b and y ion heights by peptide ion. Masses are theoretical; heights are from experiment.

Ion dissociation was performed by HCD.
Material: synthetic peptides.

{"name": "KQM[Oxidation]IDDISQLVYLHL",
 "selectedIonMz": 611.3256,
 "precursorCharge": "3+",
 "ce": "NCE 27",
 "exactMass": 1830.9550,
 "peaks": [[132.102,4,"y1"],[269.161,55,"y2"],[316.657,2,"b5++"],[322.692,7,"y5++"],[374.171,12,"b6++"],[379.234,4,"y6++"],[382.245,21,"y3"],[404.196,4,"b3"],[430.713,14,"b7++"],[443.263,4,"y7++"],[474.229,24,"b8++"],[486.779,5,"y8++"],[517.280,10,"b4"],[538.258,14,"b9++"],[545.308,68,"y4"],[594.800,16,"b10++"],[632.307,8,"b5"],[644.377,100,"y5"],[747.334,82,"b6"],[757.461,61,"y6"],[860.418,47,"b7"],[885.519,14,"y7"],[947.450,14,"b8"],[972.551,18,"y8"],[1075.509,37,"b9"],[1188.593,5,"b10"]]}

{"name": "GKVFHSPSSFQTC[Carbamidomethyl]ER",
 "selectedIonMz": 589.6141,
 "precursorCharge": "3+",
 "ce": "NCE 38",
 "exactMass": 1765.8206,
 "peaks": [[175.119,31,"y1"],[186.124,29,"b2"],[232.600,2,"y3++"],[283.124,2,"y4++"],[285.163,3,"b5++"],[285.192,9,"b3"],[304.162,12,"y2"],[328.679,4,"b6++"],[420.722,2,"b8++"],[432.261,4,"b4"],[464.192,33,"y3"],[537.772,2,"b10++"],[556.245,4,"y9++"],[565.240,100,"y4"],[569.319,17,"b5"],[656.352,22,"b6"],[668.291,2,"y11++"],[693.298,67,"y5"],[791.359,1,"y13++"],[840.367,21,"y6"],[927.399,23,"y7"],[1014.431,19,"y8"],[1074.537,3,"b10"],[1111.484,28,"y9"],[1198.516,12,"y10"]]}

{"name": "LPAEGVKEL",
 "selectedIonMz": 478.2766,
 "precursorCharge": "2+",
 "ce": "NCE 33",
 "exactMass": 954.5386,
 "peaks": [[132.102,7,"y1"],[211.144,12,"b2"],[261.145,2,"y2"],[282.181,3,"b3"],[389.239,23,"y3"],[411.224,3,"b4"],[412.729,11,"b8++"],[421.735,100,"y8++"],[468.245,2,"b5"],[488.308,3,"y4"],[545.329,13,"y5"],[567.314,4,"b6"],[674.372,17,"y6"],[695.409,2,"b7"],[745.409,32,"y7"],[824.451,3,"b8"],[842.462,17,"y8"]]}

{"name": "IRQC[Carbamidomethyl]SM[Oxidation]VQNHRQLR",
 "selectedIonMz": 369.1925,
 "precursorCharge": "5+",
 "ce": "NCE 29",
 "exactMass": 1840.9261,
 "peaks": [[135.600,2,"b2++"],[175.119,45,"y1"],[270.192,21,"b2"],[286.685,11,"y4++"],[288.203,4,"y2"],[355.214,17,"y5++"],[398.251,14,"b3"],[412.236,46,"y6++"],[416.262,13,"y3"],[428.891,7,"y10+++"],[476.265,100,"y7++"],[525.799,90,"y8++"],[599.317,4,"y9++"],[642.833,4,"y10++"]]}